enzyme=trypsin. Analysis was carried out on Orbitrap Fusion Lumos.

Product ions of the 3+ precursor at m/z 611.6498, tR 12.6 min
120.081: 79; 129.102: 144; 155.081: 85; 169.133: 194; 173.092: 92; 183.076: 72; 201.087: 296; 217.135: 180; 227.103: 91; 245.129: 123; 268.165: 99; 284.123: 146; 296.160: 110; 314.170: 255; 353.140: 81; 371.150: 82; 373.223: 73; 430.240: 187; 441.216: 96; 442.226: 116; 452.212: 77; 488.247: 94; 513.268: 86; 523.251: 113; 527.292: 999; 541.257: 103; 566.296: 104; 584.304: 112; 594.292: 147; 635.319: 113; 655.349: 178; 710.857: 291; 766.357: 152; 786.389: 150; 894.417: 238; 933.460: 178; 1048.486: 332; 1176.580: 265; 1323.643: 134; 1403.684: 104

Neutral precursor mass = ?
1831.928 Da, the result of (m/z minus 1.00728) times 3.

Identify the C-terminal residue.
Arginine, written R.

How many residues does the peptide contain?
16 residues in total.

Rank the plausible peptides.
EALVPFKDFMQPPASR
Assignment confidence: 99%
Also possible: n/a

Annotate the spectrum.
F immonium 120.081 | a2 173.092 | b2-H2O 183.076 | b2 201.087 | internal PF-CO 217.135 | internal PF 245.129 | b3-H2O 296.160 | b3 314.170 | internal PFK 373.223 | y4 430.240 | b8-NH3++ 442.226 | internal PFKD 488.247 | y5 527.292 | internal PFKDF 635.319 | y6 655.349 | y12++ 710.857 | internal PFKDFM 766.357 | y7 786.389 | y8 933.460 | y9 1048.486 | y10 1176.580 | y11 1323.643

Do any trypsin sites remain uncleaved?
The enzyme failed to cut after K7, giving a count of 1.

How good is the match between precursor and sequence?
Theory gives m/z 611.6503; the error is then -0.8 ppm.

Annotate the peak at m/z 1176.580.
The peak at m/z 1176.580 belongs to y10, i.e. the last 10 residues (KDFMQPPASR), charge 1+.